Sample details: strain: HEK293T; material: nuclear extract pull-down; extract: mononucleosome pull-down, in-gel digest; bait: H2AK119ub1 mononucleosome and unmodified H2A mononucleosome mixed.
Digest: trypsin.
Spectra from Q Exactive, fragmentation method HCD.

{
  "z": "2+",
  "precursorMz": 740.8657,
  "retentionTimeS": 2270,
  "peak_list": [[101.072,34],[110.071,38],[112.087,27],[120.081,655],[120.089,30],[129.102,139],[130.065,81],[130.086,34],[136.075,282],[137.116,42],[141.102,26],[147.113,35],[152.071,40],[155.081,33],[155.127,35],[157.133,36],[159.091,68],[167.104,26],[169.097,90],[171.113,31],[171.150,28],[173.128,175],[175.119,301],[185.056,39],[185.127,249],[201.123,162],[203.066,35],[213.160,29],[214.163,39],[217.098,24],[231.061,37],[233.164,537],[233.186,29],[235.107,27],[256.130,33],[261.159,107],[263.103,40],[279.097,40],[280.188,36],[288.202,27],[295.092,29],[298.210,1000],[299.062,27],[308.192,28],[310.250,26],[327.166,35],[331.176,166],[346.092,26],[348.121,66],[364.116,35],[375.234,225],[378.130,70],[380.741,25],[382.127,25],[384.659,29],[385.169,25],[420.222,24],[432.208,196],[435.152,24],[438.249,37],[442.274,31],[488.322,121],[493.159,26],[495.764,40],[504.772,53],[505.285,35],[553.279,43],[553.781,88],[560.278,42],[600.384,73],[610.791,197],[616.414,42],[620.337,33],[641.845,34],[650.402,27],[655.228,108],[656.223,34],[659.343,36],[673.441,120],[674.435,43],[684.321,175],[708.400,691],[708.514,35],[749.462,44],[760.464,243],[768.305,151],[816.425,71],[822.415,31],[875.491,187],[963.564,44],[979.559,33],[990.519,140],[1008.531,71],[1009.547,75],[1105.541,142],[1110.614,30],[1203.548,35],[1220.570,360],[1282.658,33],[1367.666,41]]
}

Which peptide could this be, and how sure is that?
LFDDDDSGKISLR (99%)

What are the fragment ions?
120.081 immonium F; 233.164 a(2); 1220.570 y(11); 175.119 y(1); 760.464 y(7); 375.234 y(3); 610.791 y(11)(2+); 875.491 y(8); 684.321 y(12)(2+); 1105.541 y(10); 990.519 y(9); 488.322 y(4); 673.441 y(6); 261.159 b(2); 378.130 internal-FDD; 553.279 y(10)(2+); 616.414 y(5); 495.764 y(9)(2+); 438.249 y(8)(2+); 1203.548 y(11)-NH3; 112.087 immonium R-NH3; 288.202 y(2); 493.159 internal-FDDD; 380.741 y(7)(2+)

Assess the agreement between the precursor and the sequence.
-2.5 ppm, based on a calculated m/z of 740.8675.